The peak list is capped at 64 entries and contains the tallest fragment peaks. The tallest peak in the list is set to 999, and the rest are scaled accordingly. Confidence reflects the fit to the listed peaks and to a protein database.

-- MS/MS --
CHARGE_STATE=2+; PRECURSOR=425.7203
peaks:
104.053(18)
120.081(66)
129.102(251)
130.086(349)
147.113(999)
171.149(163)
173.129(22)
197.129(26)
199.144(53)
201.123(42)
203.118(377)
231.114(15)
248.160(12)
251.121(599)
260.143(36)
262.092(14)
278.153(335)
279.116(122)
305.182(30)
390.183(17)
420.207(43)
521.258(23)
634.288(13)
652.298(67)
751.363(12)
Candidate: VVMTN[Deamidated]GTK [0.99]
Theoretical neutral mass: 849.4266 Da | Error: -0.7 ppm | Explained intensity: 55% | Bonds covered: 7 of 7 | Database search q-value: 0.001 | Protein: Amidase enhancer (lytB, Q02113) | Species: Bacillus subtilis | Measured neutral mass: 849.426 Da | Order taken from the database: none
Annotated peaks:
immonium M	104.053
y(1)-H2O	129.102
y(1)-NH3	130.086
y(1)	147.113
a(2)	171.149
b(2)	199.144
VM internal	231.114
y(2)	248.160
y(3)	305.182
y(4)	420.207
y(5)	521.258
y(6)-H2O	634.288
y(6)	652.298
y(7)	751.363

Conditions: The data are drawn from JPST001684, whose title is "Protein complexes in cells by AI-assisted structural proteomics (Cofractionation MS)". The sample material stems from Bacillus subtilis subsp. subtilis str. 168. Sample details: strain: 168. Peptides were produced with trypsin as the protease. The peptides were measured on Q Exactive.